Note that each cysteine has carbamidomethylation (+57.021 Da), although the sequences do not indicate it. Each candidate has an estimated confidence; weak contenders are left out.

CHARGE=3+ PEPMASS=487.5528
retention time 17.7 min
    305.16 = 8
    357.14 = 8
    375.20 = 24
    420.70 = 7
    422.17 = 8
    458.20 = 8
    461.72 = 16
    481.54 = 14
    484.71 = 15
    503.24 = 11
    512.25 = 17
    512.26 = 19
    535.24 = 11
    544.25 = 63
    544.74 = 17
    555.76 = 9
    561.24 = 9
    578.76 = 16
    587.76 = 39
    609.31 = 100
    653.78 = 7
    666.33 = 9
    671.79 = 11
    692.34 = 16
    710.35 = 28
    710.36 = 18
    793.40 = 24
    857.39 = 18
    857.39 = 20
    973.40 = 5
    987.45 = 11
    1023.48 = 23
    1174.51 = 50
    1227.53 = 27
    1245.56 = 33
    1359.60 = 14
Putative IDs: {"TNASTEM(ox)TPHGGNK": "firm, 99%"}
Mods: oxidation on M7; Chemical formula: C57H93N19O24S; Calculated mass: 1459.6362 Da; Error: +0.3 ppm; Backbone bonds with an ion: 9 of 13; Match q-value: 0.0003
Assigned peaks: 305.16 (y6++), 357.14 (b4-NH3), 375.20 (y4), 481.54 (precursor-H2O+++), 484.71 (y9-H2O++), 512.25 (y10-CH4SO++), 512.26 (y5), 535.24 (y10-H2O++), 544.25 (y10++), 578.76 (y11-H2O++), 587.76 (y11++), 609.31 (y6), 671.79 (y13-NH3++), 692.34 (y7-H2O), 710.36 (y7), 793.40 (y8-CH4SO), 857.39 (y8), 1174.51 (y11), 1227.53 (y12-H2O), 1245.56 (y12), 1359.60 (y13)

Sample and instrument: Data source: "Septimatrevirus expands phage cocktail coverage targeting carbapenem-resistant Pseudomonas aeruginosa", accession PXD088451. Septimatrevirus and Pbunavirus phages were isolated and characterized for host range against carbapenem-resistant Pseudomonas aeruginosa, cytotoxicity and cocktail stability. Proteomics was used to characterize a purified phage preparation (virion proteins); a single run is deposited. Proteins were proteolysed with trypsin. Measured on timsTOF HT.